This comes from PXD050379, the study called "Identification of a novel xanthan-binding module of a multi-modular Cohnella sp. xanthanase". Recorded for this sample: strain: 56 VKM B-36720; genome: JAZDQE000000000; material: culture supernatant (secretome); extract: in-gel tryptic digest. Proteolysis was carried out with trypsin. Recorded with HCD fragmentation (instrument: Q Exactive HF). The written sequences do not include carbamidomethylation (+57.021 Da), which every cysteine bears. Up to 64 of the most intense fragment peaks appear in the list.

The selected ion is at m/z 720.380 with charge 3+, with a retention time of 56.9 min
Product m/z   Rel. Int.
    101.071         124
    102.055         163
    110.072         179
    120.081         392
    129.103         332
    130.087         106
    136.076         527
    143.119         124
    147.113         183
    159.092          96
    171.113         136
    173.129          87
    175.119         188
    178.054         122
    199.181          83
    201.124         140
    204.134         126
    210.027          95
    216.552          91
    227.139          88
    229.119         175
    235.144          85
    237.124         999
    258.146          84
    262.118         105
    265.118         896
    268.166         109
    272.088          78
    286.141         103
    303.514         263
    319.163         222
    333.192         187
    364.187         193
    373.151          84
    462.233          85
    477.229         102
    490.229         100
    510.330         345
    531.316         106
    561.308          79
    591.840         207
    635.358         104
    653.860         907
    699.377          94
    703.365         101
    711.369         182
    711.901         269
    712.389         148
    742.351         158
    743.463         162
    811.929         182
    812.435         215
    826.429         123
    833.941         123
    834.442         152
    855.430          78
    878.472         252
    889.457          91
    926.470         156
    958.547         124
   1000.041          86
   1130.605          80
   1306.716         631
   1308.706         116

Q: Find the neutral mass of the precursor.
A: 2158.118 Da [(m/z − 1.00728) × 3].

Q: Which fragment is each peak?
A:
- 147.11: y1
- 204.13: y2
- 477.23: y5
- 742.35: y7
- 855.43: y8
- 926.47: y9
- 1306.72: y13
- 653.86: y13(2+)
- 265.12: b2
- 364.19: b3
- 129.10: y1-H2O
- 130.09: y1-NH3
- 237.12: a2
- 143.12: int. GL-CO
- 171.11: int. GL
- 201.12: int. VE-CO
- 229.12: int. VE
- 262.12: int. GFG
- 268.17: int. PGL
- 286.14: int. VEG
- 101.07: imm Q
- 102.06: imm E
- 110.07: imm H
- 120.08: imm F
- 136.08: imm Y

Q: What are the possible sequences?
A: TYVEGFGVPGLIAIHQN(+0.98)GTGK [95%]

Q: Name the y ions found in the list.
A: y1, y2, y5, y7, y8, y9 and y13.

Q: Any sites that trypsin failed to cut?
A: None were missed.

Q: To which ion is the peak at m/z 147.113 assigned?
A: Assignment for m/z 147.113: y1, i.e. the last residue (K), charge 1+.

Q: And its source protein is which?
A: Ketol-acid reductoisomerase (NADP(+)) (ilvC, A0A3D9IX46, Cohnella phaseoli), residues 140 to 160 (shared; other genes: 1).